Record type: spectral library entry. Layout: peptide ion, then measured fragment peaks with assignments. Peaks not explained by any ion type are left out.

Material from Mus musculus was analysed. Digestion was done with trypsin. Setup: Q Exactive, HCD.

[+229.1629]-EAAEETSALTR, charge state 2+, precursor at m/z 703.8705
102.055  68 [immonium E];
158.093  73 [y1-NH3];
175.119  400 [y1];
230.170  1000 [cleaved tag];
259.141  105 [y2-NH3];
276.167  27 [y2];
331.218  188 [a1];
359.213  352 [b1];
402.255  213 [a2];
430.250  174 [b2];
501.287  190 [b3];
602.333  31 [a4];
630.327  221 [b4];
648.367  137 [y6];
695.359  28 [precursor-NH3^2];
759.373  113 [b5];
777.414  31 [y7];
860.420  37 [b6];
906.452  80 [y8];
929.438  80 [b7-H2O];
947.453  72 [b7];
1018.493  81 [b8];
1048.526  185 [y10]
Reliability: 99%

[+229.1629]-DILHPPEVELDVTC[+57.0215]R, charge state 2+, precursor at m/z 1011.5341
110.072  130 [immonium H];
175.119  93 [y1];
199.108  32 [internal PE-CO];
227.103  58 [internal PE];
230.170  327 [cleaved tag];
235.119  38 [internal HP];
318.124  55 [y2-NH3];
324.155  51 [internal PPE];
345.197  1000 [b1];
423.224  44 [internal PPEV];
430.287  304 [a2];
436.198  34 [y3];
458.282  756 [b2];
535.266  331 [y4];
543.371  147 [a3];
552.266  41 [internal PPEVE];
571.366  794 [b3];
650.292  32 [y5];
657.822  52 [y11^2];
658.324  70 [y11^2 13C];
680.430  247 [a4];
708.425  237 [b4];
763.375  60 [y6];
991.489  53 [y8];
1217.585  68 [y10];
1314.637  234 [y11];
1315.640  287 [y11 13C]
Reliability: 99%